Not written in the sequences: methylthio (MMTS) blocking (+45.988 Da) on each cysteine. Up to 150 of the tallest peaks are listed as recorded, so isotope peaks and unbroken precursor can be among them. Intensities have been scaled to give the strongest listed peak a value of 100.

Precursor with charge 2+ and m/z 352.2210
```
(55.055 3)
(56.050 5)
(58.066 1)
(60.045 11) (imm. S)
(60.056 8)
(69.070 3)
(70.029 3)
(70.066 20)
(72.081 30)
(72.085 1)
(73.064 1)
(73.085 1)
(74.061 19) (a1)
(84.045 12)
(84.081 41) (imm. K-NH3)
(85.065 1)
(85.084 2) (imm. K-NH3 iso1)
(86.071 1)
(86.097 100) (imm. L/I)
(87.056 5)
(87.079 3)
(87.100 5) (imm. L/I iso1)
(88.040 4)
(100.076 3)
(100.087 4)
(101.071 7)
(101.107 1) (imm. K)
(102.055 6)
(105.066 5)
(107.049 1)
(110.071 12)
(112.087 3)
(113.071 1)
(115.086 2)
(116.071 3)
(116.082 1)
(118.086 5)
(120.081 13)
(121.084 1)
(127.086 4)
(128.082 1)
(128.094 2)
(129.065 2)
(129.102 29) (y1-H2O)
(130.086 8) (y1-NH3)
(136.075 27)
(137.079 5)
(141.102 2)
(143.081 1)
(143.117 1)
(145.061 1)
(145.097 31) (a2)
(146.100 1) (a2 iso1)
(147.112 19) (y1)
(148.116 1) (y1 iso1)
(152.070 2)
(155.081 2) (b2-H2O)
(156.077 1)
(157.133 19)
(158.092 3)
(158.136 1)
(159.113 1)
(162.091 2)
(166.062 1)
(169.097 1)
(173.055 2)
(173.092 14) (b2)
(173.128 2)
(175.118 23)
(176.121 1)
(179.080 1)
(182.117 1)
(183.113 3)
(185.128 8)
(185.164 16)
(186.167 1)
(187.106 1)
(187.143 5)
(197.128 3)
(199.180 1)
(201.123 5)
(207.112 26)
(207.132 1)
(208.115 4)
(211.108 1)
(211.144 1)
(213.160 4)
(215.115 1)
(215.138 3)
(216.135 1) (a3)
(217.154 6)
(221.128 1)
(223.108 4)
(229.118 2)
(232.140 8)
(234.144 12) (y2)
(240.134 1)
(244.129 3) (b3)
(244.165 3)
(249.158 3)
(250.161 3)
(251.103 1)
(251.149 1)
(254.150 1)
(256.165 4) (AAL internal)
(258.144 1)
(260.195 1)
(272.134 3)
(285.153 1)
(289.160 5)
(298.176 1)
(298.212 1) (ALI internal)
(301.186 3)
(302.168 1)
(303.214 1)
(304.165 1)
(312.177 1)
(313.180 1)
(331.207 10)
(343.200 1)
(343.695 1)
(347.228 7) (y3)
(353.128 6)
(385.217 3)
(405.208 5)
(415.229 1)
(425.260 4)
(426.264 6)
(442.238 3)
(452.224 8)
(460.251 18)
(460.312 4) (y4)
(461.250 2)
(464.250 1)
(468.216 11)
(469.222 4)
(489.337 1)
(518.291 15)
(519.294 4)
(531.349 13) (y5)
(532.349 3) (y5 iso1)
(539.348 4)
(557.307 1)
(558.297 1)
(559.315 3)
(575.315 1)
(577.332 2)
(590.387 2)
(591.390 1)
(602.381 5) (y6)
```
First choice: TAALISK - almost certain
Formula: C31H58N8O10
Theoretical neutral mass: 702.4276 Da
Mass error: -0.2 ppm
Matched intensity: 39%
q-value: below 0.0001
Neutral mass: 702.427 Da
Stretches of unproven order: none

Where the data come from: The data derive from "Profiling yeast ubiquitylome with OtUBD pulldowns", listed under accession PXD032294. Sample source (organism): Saccharomyces cerevisiae. Recorded for this sample: material: whole cell lysate, affinity pulldown eluate; medium: YPD; time: mid-exponential phase. The proteins were cleaved with trypsin. The data come from Q Exactive.